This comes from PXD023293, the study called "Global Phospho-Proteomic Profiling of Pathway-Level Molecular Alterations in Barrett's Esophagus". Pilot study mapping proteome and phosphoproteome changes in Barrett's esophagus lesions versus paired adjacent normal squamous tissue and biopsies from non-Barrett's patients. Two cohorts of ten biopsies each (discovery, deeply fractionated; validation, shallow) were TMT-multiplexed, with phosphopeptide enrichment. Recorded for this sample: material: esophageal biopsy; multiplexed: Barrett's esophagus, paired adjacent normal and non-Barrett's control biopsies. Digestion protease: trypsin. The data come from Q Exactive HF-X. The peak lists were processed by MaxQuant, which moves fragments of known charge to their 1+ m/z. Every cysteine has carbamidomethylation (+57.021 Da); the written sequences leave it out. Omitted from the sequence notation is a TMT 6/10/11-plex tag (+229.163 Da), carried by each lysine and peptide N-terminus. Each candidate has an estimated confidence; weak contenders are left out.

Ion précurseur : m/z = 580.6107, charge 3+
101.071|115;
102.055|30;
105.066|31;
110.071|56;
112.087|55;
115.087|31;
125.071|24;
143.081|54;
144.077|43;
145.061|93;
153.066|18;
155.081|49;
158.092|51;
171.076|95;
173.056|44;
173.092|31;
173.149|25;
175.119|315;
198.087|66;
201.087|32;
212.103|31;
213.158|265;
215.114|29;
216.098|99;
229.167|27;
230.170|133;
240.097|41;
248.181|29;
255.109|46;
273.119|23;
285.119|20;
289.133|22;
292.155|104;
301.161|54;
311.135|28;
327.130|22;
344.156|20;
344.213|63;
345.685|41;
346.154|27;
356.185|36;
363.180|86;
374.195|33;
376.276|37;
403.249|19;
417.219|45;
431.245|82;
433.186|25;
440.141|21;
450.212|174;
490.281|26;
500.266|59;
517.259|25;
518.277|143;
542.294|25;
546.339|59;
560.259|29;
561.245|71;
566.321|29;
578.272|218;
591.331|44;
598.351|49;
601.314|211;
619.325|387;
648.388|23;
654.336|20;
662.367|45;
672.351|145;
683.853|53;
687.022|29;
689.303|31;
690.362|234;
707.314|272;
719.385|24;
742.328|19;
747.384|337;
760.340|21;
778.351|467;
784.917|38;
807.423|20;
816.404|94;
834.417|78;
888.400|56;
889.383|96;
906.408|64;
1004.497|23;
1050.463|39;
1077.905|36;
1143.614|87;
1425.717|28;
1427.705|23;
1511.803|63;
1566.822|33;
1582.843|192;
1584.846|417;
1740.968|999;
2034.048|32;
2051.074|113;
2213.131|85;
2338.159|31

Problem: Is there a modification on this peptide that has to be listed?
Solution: None to report.

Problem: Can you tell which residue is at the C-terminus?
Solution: That is arginine (R).

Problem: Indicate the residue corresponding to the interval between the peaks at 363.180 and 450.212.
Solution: With a residue mass of 87.032, serine (S) matches the gap of 87.032.

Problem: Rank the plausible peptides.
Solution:
1. NSSTAGSQAEQSGMR (0.99)

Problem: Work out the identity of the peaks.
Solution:
imm(Q) 101.07
imm(E) 102.06
imm(R-NH3) 112.09
internal GS 145.06
internal TA-H2O 155.08
y1-NH3 158.09
internal TA 173.09
y1 175.12
internal SQ-H2O 198.09
internal AE 201.09
internal SQ 216.10
tag ion 230.17
internal GSQ-H2O 255.11
internal GSQ 273.12
y2-NH3 289.13
internal AGSQ 344.16
b1 344.21
y3-NH3 346.15
y3 363.18
a2 403.25
b2 431.25
y4-NH3 433.19
y4 450.21
a3 490.28
b3-H2O 500.27
b3 518.28
y5-H2O 560.26
y5 578.27
a4 591.33
b4-H2O 601.31
b4 619.33
a5 662.37
b5-H2O 672.35
y6-H2O 689.30
b5 690.36
y6 707.31
a6 719.39
b6 747.38
y7-H2O 760.34
y7 778.35
b7-H2O 816.40
b7 834.42
y8-H2O 888.40
y8-NH3 889.38
y8 906.41
y10 1050.46

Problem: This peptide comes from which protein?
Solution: Pleckstrin homology domain-containing family A member 7 (PLEKHA7, Q6IQ23), residues 244 to 258.